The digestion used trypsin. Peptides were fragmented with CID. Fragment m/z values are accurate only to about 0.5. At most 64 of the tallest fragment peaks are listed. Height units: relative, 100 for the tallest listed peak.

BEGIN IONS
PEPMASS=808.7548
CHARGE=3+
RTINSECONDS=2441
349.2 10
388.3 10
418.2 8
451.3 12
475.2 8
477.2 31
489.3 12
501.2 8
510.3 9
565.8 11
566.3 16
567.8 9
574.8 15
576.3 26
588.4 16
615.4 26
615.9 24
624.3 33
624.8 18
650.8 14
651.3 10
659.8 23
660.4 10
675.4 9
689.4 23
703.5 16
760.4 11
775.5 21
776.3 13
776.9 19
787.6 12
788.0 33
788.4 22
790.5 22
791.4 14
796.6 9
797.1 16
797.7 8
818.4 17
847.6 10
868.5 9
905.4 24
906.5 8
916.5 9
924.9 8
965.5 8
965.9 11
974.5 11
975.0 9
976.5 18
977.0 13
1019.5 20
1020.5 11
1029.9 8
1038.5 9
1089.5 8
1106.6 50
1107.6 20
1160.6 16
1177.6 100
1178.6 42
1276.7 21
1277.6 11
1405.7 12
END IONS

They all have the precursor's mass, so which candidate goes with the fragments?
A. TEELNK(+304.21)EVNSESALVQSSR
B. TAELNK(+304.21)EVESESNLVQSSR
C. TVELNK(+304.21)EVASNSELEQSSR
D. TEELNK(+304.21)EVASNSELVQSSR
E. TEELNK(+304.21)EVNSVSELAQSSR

D, sequence TEELNK(+304.21)EVASNSELVQSSR.

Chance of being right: 0.99
Fragment annotation: y3 349.2, y4 477.2, y9 2+ or b6 2+ 510.3, b7 2+ 574.8, y5 576.3, b8 2+ 624.3, b9-H2O 2+ 650.8, b9 2+ 659.8, y6 689.4, y13 2+ or b10 2+ 703.5, b11 2+ 760.4, y7 818.4, b13 2+ 868.5, y8 905.4, y8 isotope 906.5, b14 2+ 924.9, b15-H2O 2+ 965.5, b15 2+ 974.5, y15 2+ 976.5, y9 or b6 1019.5, b16 2+ 1038.5, y10 1106.6, y10 isotope 1107.6, y11-NH3 1160.6, y11 1177.6, y11 isotope 1178.6, y12 1276.7, y12 isotope 1277.6, y13 or b10 1405.7